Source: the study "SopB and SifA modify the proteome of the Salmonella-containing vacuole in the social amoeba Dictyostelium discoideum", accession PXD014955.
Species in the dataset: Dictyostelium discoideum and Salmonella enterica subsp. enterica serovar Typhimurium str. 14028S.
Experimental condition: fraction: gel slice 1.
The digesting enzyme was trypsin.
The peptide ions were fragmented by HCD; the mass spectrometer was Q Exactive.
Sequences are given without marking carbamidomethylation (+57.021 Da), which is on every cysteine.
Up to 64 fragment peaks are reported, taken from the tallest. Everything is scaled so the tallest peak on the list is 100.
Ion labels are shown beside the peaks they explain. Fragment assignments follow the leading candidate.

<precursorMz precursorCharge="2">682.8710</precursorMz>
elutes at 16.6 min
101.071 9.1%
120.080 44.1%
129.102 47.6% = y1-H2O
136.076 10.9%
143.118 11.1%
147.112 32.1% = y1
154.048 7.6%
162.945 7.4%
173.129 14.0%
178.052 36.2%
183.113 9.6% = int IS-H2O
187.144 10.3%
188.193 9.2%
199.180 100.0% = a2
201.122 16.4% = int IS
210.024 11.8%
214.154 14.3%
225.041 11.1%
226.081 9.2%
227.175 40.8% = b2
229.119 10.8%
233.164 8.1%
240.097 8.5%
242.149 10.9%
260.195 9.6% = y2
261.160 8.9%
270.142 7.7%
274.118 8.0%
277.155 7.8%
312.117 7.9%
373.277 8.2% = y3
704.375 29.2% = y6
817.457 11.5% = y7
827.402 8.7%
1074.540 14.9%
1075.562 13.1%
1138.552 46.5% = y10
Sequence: LISSM[Oxidation]ITDDLLK, probability 0.99
Modified residues: oxidation on M5
Calculated mass: 1363.7269 Da
Cleavages seen: 6 of 11
Source protein: eIF-2-alpha kinase activator GCN1 (gcn1, Q54WR2)
Protein positions: 378-389
Species: Dictyostelium discoideum
Residues whose order the peaks leave open: S3-M5, T7-D9